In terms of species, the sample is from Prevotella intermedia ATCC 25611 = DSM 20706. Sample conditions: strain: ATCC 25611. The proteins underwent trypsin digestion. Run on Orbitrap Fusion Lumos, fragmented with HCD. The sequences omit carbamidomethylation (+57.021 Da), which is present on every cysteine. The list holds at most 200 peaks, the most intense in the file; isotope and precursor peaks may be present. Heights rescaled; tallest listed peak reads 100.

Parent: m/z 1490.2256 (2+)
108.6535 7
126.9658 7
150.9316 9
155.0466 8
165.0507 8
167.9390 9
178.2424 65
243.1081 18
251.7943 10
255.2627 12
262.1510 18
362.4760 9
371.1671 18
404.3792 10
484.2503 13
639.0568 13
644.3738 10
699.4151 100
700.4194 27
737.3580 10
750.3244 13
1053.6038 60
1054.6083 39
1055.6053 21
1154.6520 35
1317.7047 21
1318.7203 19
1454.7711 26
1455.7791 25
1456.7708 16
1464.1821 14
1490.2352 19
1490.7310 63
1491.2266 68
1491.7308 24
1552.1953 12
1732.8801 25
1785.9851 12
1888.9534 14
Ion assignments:
262.15	y2
699.42	y6
1053.60	y10
1154.65	y11
1317.70	y12
1454.77	y13
1888.95	y17
243.11	b2
371.17	b3
484.25	b4
700.42	y6 isotope
1054.61	y10 isotope
1055.61	y10 2nd isotope
1455.78	y13 isotope
1456.77	y13 2nd isotope
Top hit: NQQLTCFAGAGVYDHYTPSAVPQIVSR [good]
Mods: only the fixed ones
Elemental formula: C131H199N37O41S
Error: +0.7 ppm
Matched intensity: 50%
Bond coverage: 10 of 26